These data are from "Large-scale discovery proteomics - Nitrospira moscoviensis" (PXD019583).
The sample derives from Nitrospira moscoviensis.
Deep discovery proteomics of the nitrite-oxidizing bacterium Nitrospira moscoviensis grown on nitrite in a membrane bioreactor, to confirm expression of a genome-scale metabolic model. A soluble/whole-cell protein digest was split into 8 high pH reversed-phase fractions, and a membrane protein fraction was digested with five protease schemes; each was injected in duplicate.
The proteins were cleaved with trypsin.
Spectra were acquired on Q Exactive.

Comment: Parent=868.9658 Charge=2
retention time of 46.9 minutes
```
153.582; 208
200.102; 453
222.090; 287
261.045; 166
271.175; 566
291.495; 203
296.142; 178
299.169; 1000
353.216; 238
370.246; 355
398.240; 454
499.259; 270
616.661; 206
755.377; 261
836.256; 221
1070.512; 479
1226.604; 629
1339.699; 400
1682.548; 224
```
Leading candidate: AGAVVLGVSLDGQASHQK
Chance of being right: 90%
Modified residues: none; Theoretical neutral mass: 1735.9217 Da; Precursor error: -2.7 ppm; Explained intensity: 72%; Backbone bonds with an ion: 7 of 17
Matched peaks: 499.259 (y4+), 755.377 (y7+), 1070.512 (y10+), 1226.604 (y12+), 1339.699 (y13+), 200.102 (b3+), 299.169 (b4+), 398.240 (b5+), 271.175 (a4+), 370.246 (a5+)